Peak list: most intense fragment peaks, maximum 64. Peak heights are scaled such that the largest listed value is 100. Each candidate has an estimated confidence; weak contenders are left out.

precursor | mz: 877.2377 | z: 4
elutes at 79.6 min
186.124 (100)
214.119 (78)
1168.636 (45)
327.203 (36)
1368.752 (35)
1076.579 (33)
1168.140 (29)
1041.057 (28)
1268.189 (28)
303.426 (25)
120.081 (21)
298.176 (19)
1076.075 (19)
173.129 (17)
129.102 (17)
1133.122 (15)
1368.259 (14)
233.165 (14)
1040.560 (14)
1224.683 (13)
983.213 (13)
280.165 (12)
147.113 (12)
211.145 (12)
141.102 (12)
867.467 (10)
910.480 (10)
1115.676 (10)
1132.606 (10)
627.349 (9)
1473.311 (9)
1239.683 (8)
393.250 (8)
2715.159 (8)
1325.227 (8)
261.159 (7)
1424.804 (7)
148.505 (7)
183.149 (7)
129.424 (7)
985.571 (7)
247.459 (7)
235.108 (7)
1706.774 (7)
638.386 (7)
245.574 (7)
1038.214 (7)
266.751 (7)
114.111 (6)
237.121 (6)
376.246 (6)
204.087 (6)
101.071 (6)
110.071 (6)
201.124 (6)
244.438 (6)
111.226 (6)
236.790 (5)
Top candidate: NVIFSPLSISIALAFLSLGAHDHTVTEILEGLK, 90%
PTMs: none | Molecular formula: C162H261N39O47 | Theoretical neutral mass: 3504.9232 Da | Intensity explained: 76% | Bond coverage: 15 of 32 | Order taken from the database: N1-V2, F4-S5, S8-I9, F15-L16, S17-D22, H23-I28, L29-L32
Explained peaks: {"immonium H": 110.07, "immonium F": 120.08, "y1-H2O": 129.10, "y1": 147.11, "int(LS-CO)": 173.13, "int(PL-CO)": 183.15, "a2": 186.12, "int(LS)": 201.12, "int(PL)": 211.15, "b2": 214.12, "int(IF-CO)": 233.17, "int(FS)": 235.11, "int(IF)": 261.16, "int(SPL-H2O)": 280.17, "int(SPL)": 298.18, "b3": 327.20, "y17²⁺": 910.48, "b28³⁺": 983.21, "y19²⁺": 1040.56, "y19²⁺ isotope": 1041.06, "y20²⁺": 1076.08, "y20²⁺ isotope": 1076.58, "y21²⁺": 1132.61, "y22²⁺": 1168.14, "y22²⁺ isotope": 1168.64, "y23²⁺": 1224.68, "y11": 1239.68, "y24²⁺": 1268.19, "y26²⁺": 1368.26, "y26²⁺ isotope": 1368.75, "y27²⁺": 1424.80, "y28²⁺": 1473.31}

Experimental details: The protein sample was treated with trypsin for digestion. What were the spectra measured on? Q Exactive HF-X.